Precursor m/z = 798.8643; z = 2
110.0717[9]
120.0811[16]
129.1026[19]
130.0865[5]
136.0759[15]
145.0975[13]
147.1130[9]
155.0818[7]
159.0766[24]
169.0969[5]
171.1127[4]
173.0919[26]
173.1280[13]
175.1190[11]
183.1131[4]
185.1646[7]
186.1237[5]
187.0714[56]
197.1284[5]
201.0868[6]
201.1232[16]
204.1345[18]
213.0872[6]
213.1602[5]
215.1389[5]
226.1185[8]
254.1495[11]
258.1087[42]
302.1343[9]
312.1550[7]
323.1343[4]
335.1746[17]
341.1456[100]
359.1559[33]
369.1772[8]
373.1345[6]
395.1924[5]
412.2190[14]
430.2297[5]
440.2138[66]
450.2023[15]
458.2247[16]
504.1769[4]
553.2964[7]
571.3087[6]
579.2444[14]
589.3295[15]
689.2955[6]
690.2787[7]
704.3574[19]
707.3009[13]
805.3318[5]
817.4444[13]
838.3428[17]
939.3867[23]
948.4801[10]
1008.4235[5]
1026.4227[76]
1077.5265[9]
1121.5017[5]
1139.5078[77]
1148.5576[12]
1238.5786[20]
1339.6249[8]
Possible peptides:
- DAATVISTMQEDMGK (prob. 99%)
Mods: none
Chemical formula: C64H109N17O26S2
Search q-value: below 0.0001
Protein's organism: Myxococcus xanthus
Precursor neutral mass: 1595.714 Da
Order not shown by the fragments: D1-A2
Identified fragments:
129.10,y1-18
130.09,y1-17
145.10,int(AT-28)
147.11,y1
155.08,int(AT-18)
159.08,a2
173.09,int(AT)
173.13,int(TV-28)
183.11,int(TV-18)
185.16,int(VI-28)
186.12,y2-18
187.07,b2
201.12,int(TV)
204.13,y2
213.16,int(VI)
258.11,b3
335.17,y3
341.15,b4-18
359.16,b4
373.13,int(QED)
430.23,a5
440.21,b5-18
450.20,y4
458.22,b5
504.18,int(MQED)
553.30,b6-18
571.31,b6
579.24,y5
689.30,y6-18
690.28,y6-17
707.30,y6
838.34,y7
939.39,y8
1026.42,y9
1121.50,y10-18
1139.51,y10
1238.58,y11
1339.62,y12

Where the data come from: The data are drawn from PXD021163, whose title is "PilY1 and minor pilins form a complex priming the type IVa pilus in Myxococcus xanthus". Species sampled: Myxococcus xanthus DK 1622. Digestion protease: trypsin. MS/MS acquired on Q Exactive.